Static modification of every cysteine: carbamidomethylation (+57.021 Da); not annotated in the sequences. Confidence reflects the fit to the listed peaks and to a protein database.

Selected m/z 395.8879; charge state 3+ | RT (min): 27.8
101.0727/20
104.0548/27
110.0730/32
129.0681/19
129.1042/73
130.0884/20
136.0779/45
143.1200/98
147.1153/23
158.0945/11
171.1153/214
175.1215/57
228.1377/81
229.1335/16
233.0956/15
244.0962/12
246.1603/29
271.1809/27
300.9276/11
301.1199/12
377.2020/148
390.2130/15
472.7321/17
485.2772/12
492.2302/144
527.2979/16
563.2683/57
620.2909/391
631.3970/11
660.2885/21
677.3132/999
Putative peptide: KITGMEHIEK
Assignment confidence: 0.60
Peak annotations:
101.0727/20 ?
104.0548/27 immonium M
110.0730/32 immonium H
129.0681/19 ?
129.1042/73 ?
130.0884/20 y1-17
136.0779/45 ?
143.1200/98 ?
147.1153/23 y1
158.0945/11 ?
171.1153/214 ?
175.1215/57 ?
228.1377/81 ?
229.1335/16 ?
233.0956/15 ?
244.0962/12 ?
246.1603/29 ?
271.1809/27 ?
300.9276/11 ?
301.1199/12 ?
377.2020/148 ?
390.2130/15 parent-17(3+)
472.7321/17 y8(2+)
485.2772/12 ?
492.2302/144 ?
527.2979/16 ?
563.2683/57 ?
620.2909/391 ?
631.3970/11 ?
660.2885/21 ?
677.3132/999 ?

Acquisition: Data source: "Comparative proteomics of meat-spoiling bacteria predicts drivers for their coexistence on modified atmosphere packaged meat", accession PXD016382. Experimental condition: material: bacterial cells; medium: meat simulation medium; time: exponential growth phase. The digestion used trypsin. Acquisition details: instrument Q Exactive HF-X, fragmentation HCD.